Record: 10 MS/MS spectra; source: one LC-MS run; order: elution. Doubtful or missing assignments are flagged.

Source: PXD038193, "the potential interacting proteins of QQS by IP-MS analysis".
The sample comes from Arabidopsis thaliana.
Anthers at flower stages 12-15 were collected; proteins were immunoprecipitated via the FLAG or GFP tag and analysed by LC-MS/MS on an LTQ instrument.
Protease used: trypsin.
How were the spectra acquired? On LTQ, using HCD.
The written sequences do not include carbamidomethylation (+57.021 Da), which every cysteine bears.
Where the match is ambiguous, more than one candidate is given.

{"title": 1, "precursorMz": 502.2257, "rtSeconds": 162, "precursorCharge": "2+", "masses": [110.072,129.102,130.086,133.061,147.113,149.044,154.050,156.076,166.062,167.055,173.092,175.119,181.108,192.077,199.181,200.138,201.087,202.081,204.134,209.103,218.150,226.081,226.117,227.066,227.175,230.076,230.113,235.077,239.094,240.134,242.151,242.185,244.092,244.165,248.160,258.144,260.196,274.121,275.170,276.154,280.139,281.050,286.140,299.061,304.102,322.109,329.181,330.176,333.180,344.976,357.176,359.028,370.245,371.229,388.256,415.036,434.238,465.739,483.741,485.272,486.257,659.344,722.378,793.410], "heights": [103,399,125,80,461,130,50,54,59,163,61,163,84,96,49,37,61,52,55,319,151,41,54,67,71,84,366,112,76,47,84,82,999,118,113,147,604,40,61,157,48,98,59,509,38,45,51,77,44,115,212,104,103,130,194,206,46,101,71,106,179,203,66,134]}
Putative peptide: NDDPQTASR
Certainty: possible
Peak labels: {"175.119": "y1", "202.081": "a2", "230.076": "b2", "330.176": "y6²⁺", "434.238": "y4", "659.344": "y6"}

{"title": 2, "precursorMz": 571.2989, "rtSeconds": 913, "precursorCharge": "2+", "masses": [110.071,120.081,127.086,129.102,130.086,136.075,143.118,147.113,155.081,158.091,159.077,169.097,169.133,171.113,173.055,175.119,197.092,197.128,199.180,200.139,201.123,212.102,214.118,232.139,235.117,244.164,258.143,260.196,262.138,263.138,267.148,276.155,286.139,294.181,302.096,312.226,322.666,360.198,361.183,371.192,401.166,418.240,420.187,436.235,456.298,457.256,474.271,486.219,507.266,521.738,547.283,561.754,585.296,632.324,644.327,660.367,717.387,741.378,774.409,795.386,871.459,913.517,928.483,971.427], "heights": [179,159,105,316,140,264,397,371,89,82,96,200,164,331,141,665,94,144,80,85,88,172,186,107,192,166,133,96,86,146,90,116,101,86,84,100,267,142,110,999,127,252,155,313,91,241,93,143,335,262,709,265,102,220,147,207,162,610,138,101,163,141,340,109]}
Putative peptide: VNGPNIETAAR
Certainty: confident
Explained intensity: 24%
Backbone bonds with an ion: 7 of 10
Peak labels: {"158.091": "y1-NH3", "175.119": "y1", "197.092": "b2-NH3", "214.118": "b2", "418.240": "y4", "436.235": "y8²⁺", "547.283": "y5", "660.367": "y6", "774.409": "y7", "871.459": "y8", "928.483": "y9"}

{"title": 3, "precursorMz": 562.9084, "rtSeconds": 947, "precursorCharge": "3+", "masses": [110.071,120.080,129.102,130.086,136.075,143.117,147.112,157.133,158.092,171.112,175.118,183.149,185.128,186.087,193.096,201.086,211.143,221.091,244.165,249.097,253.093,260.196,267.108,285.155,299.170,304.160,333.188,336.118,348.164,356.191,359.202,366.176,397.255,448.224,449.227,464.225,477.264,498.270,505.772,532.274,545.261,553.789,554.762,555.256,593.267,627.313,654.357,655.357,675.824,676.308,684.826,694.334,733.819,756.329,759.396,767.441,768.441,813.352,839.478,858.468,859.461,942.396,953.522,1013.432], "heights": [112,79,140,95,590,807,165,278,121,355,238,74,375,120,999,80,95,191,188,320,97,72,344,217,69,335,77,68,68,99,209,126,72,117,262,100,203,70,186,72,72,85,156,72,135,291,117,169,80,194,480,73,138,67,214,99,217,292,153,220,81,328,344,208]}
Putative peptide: GYDGADSPIRES[+79.9663]PSR
Certainty: unlikely
Lower-ranked matches: GYDGADSPLRES[+79.9663]PSR - unlikely; GYDGADS[+79.9663]PIRESPSR - unlikely
Peak labels (first sequence): {"136.075": "Y immonium", "158.092": "y1-NH3", "175.118": "y1", "193.096": "a2", "221.091": "b2", "336.118": "b3", "359.202": "y3", "505.772": "y9-H3PO4²⁺", "554.762": "y9²⁺", "627.313": "y12-H3PO4²⁺", "676.308": "y12²⁺", "684.826": "y13-H3PO4²⁺", "733.819": "y13²⁺"}

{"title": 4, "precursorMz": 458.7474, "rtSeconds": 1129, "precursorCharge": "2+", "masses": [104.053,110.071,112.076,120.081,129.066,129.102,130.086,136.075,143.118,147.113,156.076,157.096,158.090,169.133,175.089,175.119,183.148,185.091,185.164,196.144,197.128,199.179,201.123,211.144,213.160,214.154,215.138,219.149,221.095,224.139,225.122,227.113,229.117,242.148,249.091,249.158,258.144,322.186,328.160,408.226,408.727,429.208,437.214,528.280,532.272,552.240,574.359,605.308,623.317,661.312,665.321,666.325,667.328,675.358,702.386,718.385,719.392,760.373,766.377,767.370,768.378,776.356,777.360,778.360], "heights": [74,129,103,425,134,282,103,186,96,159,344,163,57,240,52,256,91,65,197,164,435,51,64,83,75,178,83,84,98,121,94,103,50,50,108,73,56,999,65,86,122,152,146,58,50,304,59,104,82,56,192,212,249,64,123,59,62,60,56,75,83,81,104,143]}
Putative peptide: QIFVTTAH
Certainty: probable
Explained intensity: 19%
Backbone bonds with an ion: 6 of 7
Peak labels: {"110.071": "H immonium", "120.081": "F immonium", "156.076": "y1", "214.154": "a2", "224.139": "b2-H2O", "225.122": "b2-NH3", "227.113": "y2", "242.148": "b2", "328.160": "y3", "429.208": "y4", "528.280": "y5"}

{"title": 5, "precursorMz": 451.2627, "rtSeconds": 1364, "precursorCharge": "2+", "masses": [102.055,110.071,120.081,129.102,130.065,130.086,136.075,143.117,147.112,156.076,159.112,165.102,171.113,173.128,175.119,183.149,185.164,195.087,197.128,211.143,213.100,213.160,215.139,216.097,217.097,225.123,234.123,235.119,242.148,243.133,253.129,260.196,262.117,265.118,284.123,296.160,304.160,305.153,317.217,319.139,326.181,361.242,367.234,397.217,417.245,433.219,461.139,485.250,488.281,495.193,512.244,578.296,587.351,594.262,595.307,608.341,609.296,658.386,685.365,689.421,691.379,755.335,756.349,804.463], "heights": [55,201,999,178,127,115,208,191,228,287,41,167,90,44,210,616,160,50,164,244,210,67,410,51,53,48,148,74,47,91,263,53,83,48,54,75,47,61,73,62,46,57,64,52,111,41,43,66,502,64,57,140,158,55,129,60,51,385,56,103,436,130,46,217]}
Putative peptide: EIAVALER selected as M+1
Certainty: confident
Explained intensity: 23%
Backbone bonds with an ion: 6 of 7
Peak labels: {"102.055": "a1", "175.119": "y1", "215.139": "a2", "225.123": "b2-H2O", "242.148": "internal-AVA", "243.133": "b2", "296.160": "b3-H2O", "304.160": "y2", "417.245": "y3", "488.281": "y4", "587.351": "y5", "658.386": "y6"}
Probable second peptide in the scan: PLLGCTIK/2 at m/z 451.26, with y1 147.112, b2 211.143, y2 260.196, y3 361.242, y5 578.296, y6 691.379, y7 804.463

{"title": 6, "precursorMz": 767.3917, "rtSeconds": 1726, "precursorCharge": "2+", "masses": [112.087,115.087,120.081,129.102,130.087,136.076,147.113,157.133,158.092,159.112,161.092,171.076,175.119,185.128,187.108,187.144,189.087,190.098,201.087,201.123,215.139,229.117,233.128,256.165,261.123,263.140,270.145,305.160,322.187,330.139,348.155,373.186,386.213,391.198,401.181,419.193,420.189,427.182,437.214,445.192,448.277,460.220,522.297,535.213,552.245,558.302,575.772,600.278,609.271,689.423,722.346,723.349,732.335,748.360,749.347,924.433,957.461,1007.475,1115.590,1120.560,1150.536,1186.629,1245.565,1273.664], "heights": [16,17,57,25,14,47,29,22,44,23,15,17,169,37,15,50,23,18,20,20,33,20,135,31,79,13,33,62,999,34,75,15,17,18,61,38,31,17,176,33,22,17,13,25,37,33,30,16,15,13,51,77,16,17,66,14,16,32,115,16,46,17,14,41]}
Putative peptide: PYSAPAEEGAISTLK
Certainty: probable
Explained intensity: 23%
Backbone bonds with an ion: 6 of 14
From protein: Probable elongation factor 1-gamma 1 (At1g09640, O04487)
Species: Arabidopsis thaliana
Peak labels: {"129.102": "y1-H2O", "130.087": "y1-NH3", "136.076": "Y immonium", "147.113": "y1", "233.128": "a2", "261.123": "b2", "348.155": "b3", "391.198": "a4", "401.181": "b4-H2O", "419.193": "b4", "427.182": "internal-PAEE", "448.277": "y4", "558.302": "y11²⁺", "689.423": "y7", "1115.590": "y11", "1186.629": "y12", "1273.664": "y13"}

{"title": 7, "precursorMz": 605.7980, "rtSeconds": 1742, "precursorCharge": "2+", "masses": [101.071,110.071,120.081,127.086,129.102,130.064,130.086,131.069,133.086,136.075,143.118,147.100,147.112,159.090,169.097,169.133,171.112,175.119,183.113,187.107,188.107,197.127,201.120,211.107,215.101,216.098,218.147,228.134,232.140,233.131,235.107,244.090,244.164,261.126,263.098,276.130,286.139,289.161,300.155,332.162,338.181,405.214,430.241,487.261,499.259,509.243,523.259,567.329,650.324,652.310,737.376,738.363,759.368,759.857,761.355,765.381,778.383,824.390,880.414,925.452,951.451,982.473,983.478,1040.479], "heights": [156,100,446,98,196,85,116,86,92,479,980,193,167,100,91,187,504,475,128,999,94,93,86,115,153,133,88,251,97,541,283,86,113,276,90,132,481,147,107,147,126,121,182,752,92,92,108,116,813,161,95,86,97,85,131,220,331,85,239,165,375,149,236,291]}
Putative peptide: GIDFQYGPTGR
Certainty: confident
Explained intensity: 44%
Backbone bonds with an ion: 8 of 10
Peak labels: {"101.071": "Q immonium", "120.081": "F immonium", "136.075": "Y immonium", "143.118": "a2", "171.112": "b2", "175.119": "y1", "232.140": "y2", "286.139": "b3", "430.241": "y4", "487.261": "y5", "650.324": "y6", "761.355": "y7-NH3", "778.383": "y7", "925.452": "y8", "1040.479": "y9"}

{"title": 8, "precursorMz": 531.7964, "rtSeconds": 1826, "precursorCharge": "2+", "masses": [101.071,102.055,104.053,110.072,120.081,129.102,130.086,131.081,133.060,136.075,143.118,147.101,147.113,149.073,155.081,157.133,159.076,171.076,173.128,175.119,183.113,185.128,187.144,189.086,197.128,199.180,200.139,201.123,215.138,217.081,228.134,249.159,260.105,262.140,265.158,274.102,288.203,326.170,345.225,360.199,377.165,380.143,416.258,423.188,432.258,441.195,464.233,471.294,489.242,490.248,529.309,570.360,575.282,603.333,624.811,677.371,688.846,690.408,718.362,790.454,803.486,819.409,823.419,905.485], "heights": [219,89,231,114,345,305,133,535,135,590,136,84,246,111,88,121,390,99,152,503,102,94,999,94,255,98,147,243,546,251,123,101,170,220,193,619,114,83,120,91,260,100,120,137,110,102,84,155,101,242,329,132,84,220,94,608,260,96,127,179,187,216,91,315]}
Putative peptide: TDYLVGPIGK
Certainty: likely
Peak labels: {"129.102": "y1-H2O", "130.086": "y1-NH3", "136.075": "Y immonium", "147.113": "y1", "189.086": "a2", "217.081": "b2", "380.143": "b3", "471.294": "y5", "570.360": "y6"}

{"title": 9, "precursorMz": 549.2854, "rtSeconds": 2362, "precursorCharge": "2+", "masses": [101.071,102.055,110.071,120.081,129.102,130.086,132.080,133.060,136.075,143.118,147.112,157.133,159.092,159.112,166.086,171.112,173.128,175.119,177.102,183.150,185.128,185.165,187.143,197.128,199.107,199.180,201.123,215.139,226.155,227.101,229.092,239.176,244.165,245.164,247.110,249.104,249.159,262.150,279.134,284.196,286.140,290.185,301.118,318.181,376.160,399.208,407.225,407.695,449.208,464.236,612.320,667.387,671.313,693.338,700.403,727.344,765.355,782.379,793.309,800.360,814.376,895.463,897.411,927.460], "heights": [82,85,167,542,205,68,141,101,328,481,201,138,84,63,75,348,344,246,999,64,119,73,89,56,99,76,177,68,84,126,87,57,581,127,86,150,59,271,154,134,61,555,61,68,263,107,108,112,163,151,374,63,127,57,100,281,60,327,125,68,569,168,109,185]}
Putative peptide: GLLSDGGVHSR
Certainty: probable
Explained intensity: 29%
Backbone bonds with an ion: 7 of 10
Peak labels: {"110.071": "H immonium", "143.118": "a2", "171.112": "b2", "175.119": "y1", "262.150": "y2", "284.196": "b3", "399.208": "y3", "407.695": "y8²⁺", "464.236": "y9²⁺", "612.320": "y6", "727.344": "y7", "814.376": "y8", "927.460": "y9"}

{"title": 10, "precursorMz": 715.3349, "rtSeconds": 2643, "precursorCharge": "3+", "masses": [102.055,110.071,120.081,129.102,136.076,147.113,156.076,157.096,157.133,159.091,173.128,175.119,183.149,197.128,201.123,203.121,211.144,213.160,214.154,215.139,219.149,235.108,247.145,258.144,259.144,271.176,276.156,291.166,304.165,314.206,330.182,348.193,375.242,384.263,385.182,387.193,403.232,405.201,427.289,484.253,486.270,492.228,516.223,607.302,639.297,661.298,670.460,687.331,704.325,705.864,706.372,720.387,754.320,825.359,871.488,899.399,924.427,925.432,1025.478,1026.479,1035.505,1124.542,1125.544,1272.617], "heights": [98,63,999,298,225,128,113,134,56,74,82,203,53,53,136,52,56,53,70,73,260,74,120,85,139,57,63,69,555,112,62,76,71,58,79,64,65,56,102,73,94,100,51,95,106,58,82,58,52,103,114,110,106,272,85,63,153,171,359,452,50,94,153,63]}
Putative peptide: ESEPSNYLTECIINTSSAK selected as M+1
Certainty: possible
Peak labels: {"102.055": "a1", "129.102": "y1-H2O", "136.076": "Y immonium", "147.113": "y1", "201.123": "y2-NH3", "607.302": "y6", "720.387": "y7"}